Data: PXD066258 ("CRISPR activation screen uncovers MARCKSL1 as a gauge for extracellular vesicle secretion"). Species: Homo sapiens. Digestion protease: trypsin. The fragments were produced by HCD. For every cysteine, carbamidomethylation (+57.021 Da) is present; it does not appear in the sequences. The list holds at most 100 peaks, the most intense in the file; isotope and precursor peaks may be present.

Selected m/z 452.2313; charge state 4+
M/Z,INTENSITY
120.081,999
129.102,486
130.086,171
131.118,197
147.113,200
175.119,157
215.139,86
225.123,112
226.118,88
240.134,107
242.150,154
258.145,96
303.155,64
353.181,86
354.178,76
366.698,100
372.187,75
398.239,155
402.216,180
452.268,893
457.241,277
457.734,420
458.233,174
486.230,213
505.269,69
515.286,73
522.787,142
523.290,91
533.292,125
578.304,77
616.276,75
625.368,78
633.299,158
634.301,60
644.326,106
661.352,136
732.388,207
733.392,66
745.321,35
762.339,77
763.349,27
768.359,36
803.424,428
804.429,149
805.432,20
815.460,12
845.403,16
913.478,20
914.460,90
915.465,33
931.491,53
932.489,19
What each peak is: 147.113 -> y1 +K, 533.292 -> y4 +EKE, 661.352 -> y5 +Q, 732.388 -> y6 +A, 366.698 -> y6^2+, 803.424 -> y7 +A, 402.216 -> y7^2+, 931.491 -> y8 +Q, 522.787 -> y9^2+ +L, 372.187 -> b3 +NKE, 486.230 -> b4 +N, 633.299 -> b5 +F, 762.339 -> b6 +E, 129.102 -> y1-18, 130.086 -> y1-17, 258.145 -> y2-18, 515.286 -> y4-18, 644.326 -> y5-17, 913.478 -> y8-18, 914.460 -> y8-17, 457.241 -> y8-18^2+, 457.734 -> y8-17^2+, 578.304 -> y10-18^2+, 226.118 -> b2-17, 354.178 -> b3-18, 616.276 -> b5-17, 745.321 -> b6-17, 458.233 -> a4, 242.150 -> internal LQ, 120.081 -> F immonium, 523.290 -> y9^2+ 13C, 634.301 -> b5 13C, 733.392 -> y6 13C, 763.349 -> b6 13C, 804.429 -> y7 13C, 805.432 -> y7 13C2, 915.465 -> y8-17 13C, 932.489 -> y8 13C
Proposed peptides:
#1 NKENFELQAAQEKEK (99%)
Modified residues: none
Elemental formula: C77H124N22O28
Theoretical neutral mass: 1804.8955 Da
Share of listed intensity explained: 74%
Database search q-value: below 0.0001
Protein's organism: Homo sapiens
Neutral mass: 1804.896 Da
Stretches of unproven order: N1-E3, E12-E14